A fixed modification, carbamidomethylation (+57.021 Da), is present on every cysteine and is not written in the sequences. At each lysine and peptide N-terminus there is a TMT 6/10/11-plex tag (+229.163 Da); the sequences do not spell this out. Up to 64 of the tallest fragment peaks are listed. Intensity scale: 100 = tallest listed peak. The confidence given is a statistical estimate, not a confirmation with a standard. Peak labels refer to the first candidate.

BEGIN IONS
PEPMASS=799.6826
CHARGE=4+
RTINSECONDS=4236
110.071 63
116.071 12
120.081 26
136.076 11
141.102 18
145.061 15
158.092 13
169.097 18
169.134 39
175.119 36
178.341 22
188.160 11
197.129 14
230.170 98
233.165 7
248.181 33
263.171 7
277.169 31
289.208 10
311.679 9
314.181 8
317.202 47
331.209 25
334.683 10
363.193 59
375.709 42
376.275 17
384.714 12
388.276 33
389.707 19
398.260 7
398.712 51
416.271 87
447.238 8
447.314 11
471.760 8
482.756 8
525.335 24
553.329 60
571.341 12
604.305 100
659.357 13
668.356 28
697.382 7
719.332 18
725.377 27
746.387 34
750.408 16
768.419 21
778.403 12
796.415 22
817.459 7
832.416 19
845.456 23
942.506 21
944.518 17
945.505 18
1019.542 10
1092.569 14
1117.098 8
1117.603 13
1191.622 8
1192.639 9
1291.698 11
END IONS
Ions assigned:
* 110.071 = imm. H
* 120.081 = imm. F
* 141.102 = int(AP-CO)
* 145.061 = int(SG)
* 158.092 = y1-NH3
* 169.097 = int(AP)
* 169.134 = int(PV-CO)
* 175.119 = y1
* 197.129 = int(PV)
* 230.170 = whole tag
* 277.169 = b3²⁺
* 289.208 = a1
* 314.181 = y3-NH3
* 317.202 = b1
* 331.209 = y3
* 334.683 = b4²⁺
* 363.193 = b5²⁺
* 388.276 = a2
* 389.707 = b6-H2O²⁺
* 398.260 = b2-H2O
* 398.712 = b6²⁺
* 416.271 = b2
* 447.238 = b7²⁺
* 482.756 = b8²⁺
* 525.335 = a3
* 553.329 = b3
* 604.305 = y6
* 659.357 = int(GEKD)
* 668.356 = b4
* 697.382 = a5
* 719.332 = y7
* 725.377 = b5
* 768.419 = y20³⁺
* 778.403 = b6-H2O
* 796.415 = b6
* 832.416 = y8
* 945.505 = y9
* 1092.569 = y10
* 1117.098 = b18-H2O²⁺
* 1117.603 = b18-NH3²⁺
ID: SVHN[Deamidated]GAPAPVSGEKDVVFLLDGSEGVR
Confidence in the match: confident, 99%
Mods: deamidation on N4 | Bonds covered: 15 of 26 | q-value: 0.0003 | Taxon: Homo sapiens | Order taken from the database: P9-V17, G22-E24, G25-V26

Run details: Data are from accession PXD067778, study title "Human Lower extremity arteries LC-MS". The sample was sourced from Homo sapiens. The study screens proteins in lower extremity arteries from patients with type 2 diabetes and from non-diabetic controls to find therapeutic targets for diabetic vascular complications. Three diabetic and three control artery samples, obtained at amputation, were labelled with a 6-plex TMT and measured together in repeated injections. The sample: material: lower extremity artery. The peptides come from proteins digested with trypsin. Instrument: TripleTOF 5600 (fragmentation by HCD).